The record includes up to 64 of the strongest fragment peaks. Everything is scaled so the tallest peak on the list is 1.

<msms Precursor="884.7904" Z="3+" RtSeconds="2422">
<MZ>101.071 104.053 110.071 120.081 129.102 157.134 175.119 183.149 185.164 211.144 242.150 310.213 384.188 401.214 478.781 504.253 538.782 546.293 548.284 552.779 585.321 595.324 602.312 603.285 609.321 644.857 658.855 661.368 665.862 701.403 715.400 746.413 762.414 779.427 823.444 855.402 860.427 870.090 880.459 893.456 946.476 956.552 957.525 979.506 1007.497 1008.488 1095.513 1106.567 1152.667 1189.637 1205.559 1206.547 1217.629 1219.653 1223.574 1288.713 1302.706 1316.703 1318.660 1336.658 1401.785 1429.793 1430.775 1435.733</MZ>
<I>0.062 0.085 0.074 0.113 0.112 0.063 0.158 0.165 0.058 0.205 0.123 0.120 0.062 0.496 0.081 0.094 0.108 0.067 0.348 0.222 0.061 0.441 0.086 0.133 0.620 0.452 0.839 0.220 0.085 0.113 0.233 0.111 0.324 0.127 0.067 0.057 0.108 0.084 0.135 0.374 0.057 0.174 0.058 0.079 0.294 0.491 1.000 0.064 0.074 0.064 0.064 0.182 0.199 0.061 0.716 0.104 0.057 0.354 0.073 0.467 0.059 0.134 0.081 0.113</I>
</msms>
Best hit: MSLKRDEFPLVIQSDMTLFPER
Estimated confidence: very high
Competing matches: none in contention
PTMs: none; Formula: C118H190N30O35S2; Mass error: +1.6 ppm; Share of listed intensity explained: 77%; Cleavages seen: 14 of 21; Observed mass: 2651.349 Da
Fragment assignments:
175.119 → y1
401.214 → y3
548.284 → y4
661.368 → y5
762.414 → y6
893.456 → y7
1008.488 → y8
1095.513 → y9
1223.574 → y10
1336.658 → y11
1435.733 → y12
860.427 → b7
1007.497 → b8
504.253 → b8^2
552.779 → b9^2
1217.629 → b10
609.321 → b10^2
1316.703 → b11
658.855 → b11^2
1429.793 → b12
715.400 → b12^2
779.427 → b13^2
880.459 → b15^2
384.188 → y3-17
1205.559 → y10-18
1206.547 → y10-17
603.285 → y10-18^2
979.506 → a8
1189.637 → a10
1288.713 → a11
1401.785 → a12
183.149 → PL-28 internal
211.144 → PL internal
242.150 → IQ internal
310.213 → PLV internal
101.071 → imm Q
104.053 → imm M
120.081 → imm F

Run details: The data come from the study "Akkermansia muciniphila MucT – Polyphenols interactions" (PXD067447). Sample source (organism): Akkermansia muciniphila ATCC BAA-835. Sample details: strain: MucT (ATCC BAA-835); material: cells; medium: basal medium; treatment: vehicle control; time: 21 h. Peptides were produced with trypsin as the protease. Measured on Orbitrap Exploris 480 (HCD).